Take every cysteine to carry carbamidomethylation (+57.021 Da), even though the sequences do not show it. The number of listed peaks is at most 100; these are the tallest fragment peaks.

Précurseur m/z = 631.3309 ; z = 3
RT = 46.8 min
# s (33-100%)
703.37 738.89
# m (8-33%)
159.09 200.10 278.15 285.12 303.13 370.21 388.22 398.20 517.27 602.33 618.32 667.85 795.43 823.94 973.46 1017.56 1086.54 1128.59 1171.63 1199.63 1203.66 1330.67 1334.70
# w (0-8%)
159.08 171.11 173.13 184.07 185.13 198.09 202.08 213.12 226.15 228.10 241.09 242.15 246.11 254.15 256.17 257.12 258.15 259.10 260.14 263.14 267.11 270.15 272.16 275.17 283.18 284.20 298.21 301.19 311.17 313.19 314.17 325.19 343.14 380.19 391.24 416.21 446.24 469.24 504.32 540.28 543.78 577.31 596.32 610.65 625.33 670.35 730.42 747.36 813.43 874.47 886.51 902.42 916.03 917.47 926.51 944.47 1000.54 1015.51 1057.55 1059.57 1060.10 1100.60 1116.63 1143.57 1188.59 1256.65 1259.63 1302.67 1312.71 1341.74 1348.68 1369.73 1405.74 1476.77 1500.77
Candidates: {"SGTGIAAMSVMRPELIMK": "90%"}
Elemental formula: C80H142N22O24S3; Theoretical neutral mass: 1890.9729 Da; Share of listed intensity explained: 58%; Bond coverage: 15 of 17; Observed mass: 1890.971 Da
Fragment matches:
ion	m/z
y2	278.15
y3	391.24
y4	504.32
y6	730.42
y7	886.51
y8	1017.56
y9	1116.63
y10	1203.66
y10++	602.33
y11	1334.70
y11++	667.85
y12	1405.74
y12++	703.37
y13	1476.77
y13++	738.89
y14++	795.43
y15++	823.94
y16++	874.47
b3	246.11
b4	303.13
b5	416.21
b13	1259.63
y2-H2O	260.14
y8-NH3	1000.54
b3-H2O	228.10
b4-H2O	285.12
b5-H2O	398.20
b6-H2O	469.24
b7-H2O	540.28
a5	388.22
parent-H2O+++	625.33
int(GT)	159.08
int(GI)	171.11
int(IA)	185.13
int(GIA)	242.15
int(TGI-H2O)	254.15
int(IAA)	256.17
int(TGI)	272.16
int(GIAA)	313.19

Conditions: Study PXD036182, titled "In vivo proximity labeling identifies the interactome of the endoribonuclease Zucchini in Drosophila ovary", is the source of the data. The sample originates from Drosophila melanogaster. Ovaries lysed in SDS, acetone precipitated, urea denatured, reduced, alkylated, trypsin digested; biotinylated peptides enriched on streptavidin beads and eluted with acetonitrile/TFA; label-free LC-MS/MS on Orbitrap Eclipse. Recorded for this sample: material: ovary; genotype: transgenic Zucchini-TurboID; treatment: bait: Zucchini-TurboID; extract: streptavidin-enriched biotinylated peptides. Digestion enzyme: trypsin. Instrument = Orbitrap Eclipse; fragmentation = HCD.